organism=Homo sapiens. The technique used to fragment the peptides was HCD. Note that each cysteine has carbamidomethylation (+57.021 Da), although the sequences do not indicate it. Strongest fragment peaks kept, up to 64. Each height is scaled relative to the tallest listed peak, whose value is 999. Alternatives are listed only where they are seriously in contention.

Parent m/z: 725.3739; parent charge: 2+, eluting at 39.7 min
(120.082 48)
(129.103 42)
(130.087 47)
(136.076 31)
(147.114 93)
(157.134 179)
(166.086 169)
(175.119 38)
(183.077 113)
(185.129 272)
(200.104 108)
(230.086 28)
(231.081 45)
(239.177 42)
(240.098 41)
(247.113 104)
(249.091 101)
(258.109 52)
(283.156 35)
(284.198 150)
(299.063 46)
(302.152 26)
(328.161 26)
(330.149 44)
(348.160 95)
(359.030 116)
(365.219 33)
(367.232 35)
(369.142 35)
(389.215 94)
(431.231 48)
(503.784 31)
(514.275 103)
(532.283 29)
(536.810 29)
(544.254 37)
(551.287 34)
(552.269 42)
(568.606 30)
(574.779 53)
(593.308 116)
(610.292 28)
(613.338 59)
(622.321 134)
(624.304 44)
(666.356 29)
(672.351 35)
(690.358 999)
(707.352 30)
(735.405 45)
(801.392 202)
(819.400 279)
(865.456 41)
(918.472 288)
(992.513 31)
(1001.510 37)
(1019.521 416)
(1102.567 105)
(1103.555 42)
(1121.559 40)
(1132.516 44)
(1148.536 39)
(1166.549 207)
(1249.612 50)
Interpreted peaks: y1 +K (147.114); y4 +GGQ (389.215); y6 +GF (593.308); y7 +P (690.358); y8 +E (819.400); y9 +V (918.472); y10 +T (1019.521); y11 +M(ox) (1166.549); b2 +AL (185.129); b3 +V (284.198); b4 +M(ox) (431.231); b5 +T (532.283); y1-H2O (129.103); y1-NH3 (130.087); y8-H2O (801.392); y10-H2O (1001.510); y11-H2O (1148.536); y11-H2O²⁺ (574.779); y12-H2O²⁺ (624.304); b5-H2O (514.275); b6-H2O (613.338); a2 (157.134); int(M(ox)T-H2O) (231.081); int(VM(ox)) (247.113); int(M(ox)T) (249.091); int(PGF) (302.152); int(VM(ox)T-H2O) (330.149); int(VM(ox)T) (348.160); int(PGFGGQ) (544.254); imm(F) (120.082)
Top candidate: ALVM(ox)TVEPGFGGQK
Posterior probability: 99%
Competing matches: none close
Chemical formula: C64H104N16O20S
Mass error: -0.1 ppm
Share of listed intensity explained: 71%
Protein match: Ribulose-phosphate 3-epimerase (RPE, Q96AT9)
Protein positions: 138-151
Stretches of unproven order: A1-L2, G9-F10, G11-Q13